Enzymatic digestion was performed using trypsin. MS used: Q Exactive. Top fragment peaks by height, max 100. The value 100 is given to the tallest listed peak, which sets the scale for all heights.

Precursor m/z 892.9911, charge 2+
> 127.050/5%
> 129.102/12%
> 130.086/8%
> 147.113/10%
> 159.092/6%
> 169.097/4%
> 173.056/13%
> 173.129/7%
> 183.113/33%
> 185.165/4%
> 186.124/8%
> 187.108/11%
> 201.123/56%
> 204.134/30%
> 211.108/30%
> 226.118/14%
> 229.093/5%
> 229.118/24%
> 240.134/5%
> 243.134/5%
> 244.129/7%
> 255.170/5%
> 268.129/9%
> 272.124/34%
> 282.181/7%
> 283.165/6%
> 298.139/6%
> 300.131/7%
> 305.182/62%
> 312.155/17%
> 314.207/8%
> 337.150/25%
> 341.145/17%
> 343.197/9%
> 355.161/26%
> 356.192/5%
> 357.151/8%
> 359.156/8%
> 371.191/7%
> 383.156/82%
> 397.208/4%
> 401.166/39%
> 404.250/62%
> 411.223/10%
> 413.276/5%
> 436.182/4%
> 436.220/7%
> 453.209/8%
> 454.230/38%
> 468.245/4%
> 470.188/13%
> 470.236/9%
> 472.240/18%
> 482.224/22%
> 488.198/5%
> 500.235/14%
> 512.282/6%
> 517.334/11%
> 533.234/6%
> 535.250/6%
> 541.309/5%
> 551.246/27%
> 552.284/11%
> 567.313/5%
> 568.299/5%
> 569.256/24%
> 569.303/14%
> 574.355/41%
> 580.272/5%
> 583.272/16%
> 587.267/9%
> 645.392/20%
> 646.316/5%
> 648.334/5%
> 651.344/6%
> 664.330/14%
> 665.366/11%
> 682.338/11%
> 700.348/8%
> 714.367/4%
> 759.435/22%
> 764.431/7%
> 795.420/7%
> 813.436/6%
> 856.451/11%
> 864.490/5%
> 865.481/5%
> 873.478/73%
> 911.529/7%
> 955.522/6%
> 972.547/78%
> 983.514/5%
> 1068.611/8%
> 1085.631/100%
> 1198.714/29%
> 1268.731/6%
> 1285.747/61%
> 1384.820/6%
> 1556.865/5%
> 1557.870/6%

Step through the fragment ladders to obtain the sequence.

The precursor's neutral mass is 1783.968 Da, given m/z 892.9911 and charge 2+.

y series from the C-terminal end, starting value H2O + H+ (19.018):
y1 147.113: +128.095 = K
y2 204.134: +57.021 = G
y3 305.182: +101.048 = T
y4 404.250: +99.068 = V
y5 517.334: +113.084 = L/I
y6 574.355: +57.021 = G
y7 645.392: +71.037 = A
y8 759.435: +114.043 = N
y9 873.478: +114.043 = N
y10 972.547: +99.069 = V
y11 1085.631: +113.084 = L/I
y12 1198.714: +113.083 = L/I
y13 1285.747: +87.033 = S
y14 1384.820: +99.073 = V
y16 1556.865: +172.045 = a gap that may be D + G (this step gives no order)
Taking the last y ion from MH+ leaves 228.11 = a gap that may be D + L/I, or E + V, or M + P (this step gives no order)

b series, N-terminal end first, starting from the mass of a proton (1.007):
b2 229.118: +228.111 = a gap that may be D + L/I, or E + V, or M + P (this step gives no order)
b4 401.166: +172.048 = a gap that may be D + G (this step gives no order)
b5 500.235: +99.069 = V
b6 587.267: +87.032 = S
b7 700.348: +113.081 = L/I
b8 813.436: +113.088 = L/I

From these steps alone: [228.111][172.048]VSLLVNNAGLVTGK. I and L are not distinguished.

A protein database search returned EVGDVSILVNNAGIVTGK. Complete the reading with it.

Gap 228.111 -> EV (228.111)
Gap 172.048 -> GD (172.048)
The peptide's calculated mass is 1783.968 Da.

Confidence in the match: 0.99
Peak assignments: 1085.63 y11 | 383.16 b4-H2O | 972.55 y10 | 873.48 y9 | 305.18 y3 | 404.25 y4 | 1285.75 y13 | 201.12 a2 | 574.36 y6 | 401.17 b4 | 272.12 internal VGD | 211.11 b2-H2O | 204.13 y2 | 1198.71 y12 | 229.12 b2 | 569.26 b6-H2O | 482.22 b5-H2O | 759.44 y8 | 645.39 y7 | 472.24 a5 | 500.24 b5 | 173.06 internal GD | 129.10 y1-H2O | 187.11 y2-NH3 | 517.33 y5 | 856.45 y9-NH3 | 682.34 b7-H2O | 147.11 y1 | 587.27 b6 | 268.13 b3-H2O | 359.16 internal GDVS | 314.21 internal SIL | 357.15 internal NNAG | 1068.61 y11-NH3 | 186.12 y2-H2O | 700.35 b7 | 130.09 y1-NH3 | 371.19 internal VGDV | 300.13 internal NNA | 795.42 b8-H2O | 1384.82 y14 | 955.52 y10-NH3 | 1268.73 y13-NH3 | 1557.87 y16 isotope | 813.44 b8 | 413.28 internal VSIL | 229.09 internal NN | 356.19 internal NAGI | 1556.87 y16